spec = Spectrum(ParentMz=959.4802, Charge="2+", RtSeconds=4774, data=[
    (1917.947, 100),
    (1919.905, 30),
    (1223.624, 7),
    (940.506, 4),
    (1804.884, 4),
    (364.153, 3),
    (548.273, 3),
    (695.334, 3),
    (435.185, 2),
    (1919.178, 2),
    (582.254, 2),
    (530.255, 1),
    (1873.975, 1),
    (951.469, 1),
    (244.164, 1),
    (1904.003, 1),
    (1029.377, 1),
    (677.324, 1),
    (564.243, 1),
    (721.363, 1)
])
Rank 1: ITFDAFPGEPDKELNPK - fairly confident, 90%
Mods: none
Monoisotopic mass: 1916.9520 Da
Bond coverage: 6 of 16
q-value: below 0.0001
Protein's organism: Homo sapiens
Neutral mass: 1916.946 Da
Residues whose order the peaks leave open: T2-D4, P7-E9, P10-N15, P16-K17
Annotation: 244.16 is y2, 940.51 is y8, 1223.62 is y11, 721.36 is y13^2, 1804.88 is y16, 548.27 is b5, 695.33 is b6, 530.26 is b5-H2O, 677.32 is b6-H2O, 1917.95 is parent

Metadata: organism=Homo sapiens. Experimental condition: material: esophageal biopsy. The proteins had been digested by trypsin. Recorded on timsTOF Pro 2.